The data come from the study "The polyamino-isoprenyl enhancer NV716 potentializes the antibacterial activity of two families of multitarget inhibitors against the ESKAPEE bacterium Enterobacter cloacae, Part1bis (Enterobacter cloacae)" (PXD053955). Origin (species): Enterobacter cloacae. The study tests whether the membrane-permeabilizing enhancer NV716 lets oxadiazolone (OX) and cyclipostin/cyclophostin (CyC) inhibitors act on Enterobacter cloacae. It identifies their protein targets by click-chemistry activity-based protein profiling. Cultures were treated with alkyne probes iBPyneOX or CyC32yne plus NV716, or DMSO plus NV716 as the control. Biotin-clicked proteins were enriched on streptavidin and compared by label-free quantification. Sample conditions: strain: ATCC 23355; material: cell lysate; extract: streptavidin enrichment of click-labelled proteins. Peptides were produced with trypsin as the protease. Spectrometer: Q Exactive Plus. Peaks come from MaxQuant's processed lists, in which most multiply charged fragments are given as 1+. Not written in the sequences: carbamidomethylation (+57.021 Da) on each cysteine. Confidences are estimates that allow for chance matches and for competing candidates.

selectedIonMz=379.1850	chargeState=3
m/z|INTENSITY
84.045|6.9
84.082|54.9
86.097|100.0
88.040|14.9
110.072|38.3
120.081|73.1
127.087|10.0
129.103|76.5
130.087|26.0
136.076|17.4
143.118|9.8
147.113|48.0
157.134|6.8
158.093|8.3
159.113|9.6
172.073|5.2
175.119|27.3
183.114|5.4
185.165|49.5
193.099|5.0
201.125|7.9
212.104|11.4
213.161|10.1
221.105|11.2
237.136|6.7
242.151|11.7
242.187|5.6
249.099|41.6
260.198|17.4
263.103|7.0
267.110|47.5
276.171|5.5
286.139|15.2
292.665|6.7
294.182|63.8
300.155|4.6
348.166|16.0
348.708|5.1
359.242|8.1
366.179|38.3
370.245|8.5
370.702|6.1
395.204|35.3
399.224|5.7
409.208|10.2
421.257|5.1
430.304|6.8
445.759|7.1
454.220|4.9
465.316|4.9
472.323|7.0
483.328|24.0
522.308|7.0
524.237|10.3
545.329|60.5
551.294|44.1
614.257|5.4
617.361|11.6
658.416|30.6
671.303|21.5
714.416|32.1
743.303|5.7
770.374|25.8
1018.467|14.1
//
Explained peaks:
Imm-E-18 84.045
Imm-K-17 84.082
Imm-D 88.040
Imm-H 110.072
Imm-F 120.081
y1-18 129.103
y1-17 130.087
y1 147.113
a2 201.125
y2-18 276.171
y2 294.182
b3-18 348.166
b3 366.179
y3 409.208
y7^2 454.220
y4 524.237
y5 671.303
y6 770.374
y8-18 1018.467
Proposed peptide: VEHVFDDFK
P(correct): 99%
Modified residues: none
Formula: C53H74N12O16
Precursor error: -1.2 ppm
Share of listed intensity explained: 42%
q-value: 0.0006
Neutral mass: 1134.533 Da
Order not shown by the fragments: V1-E2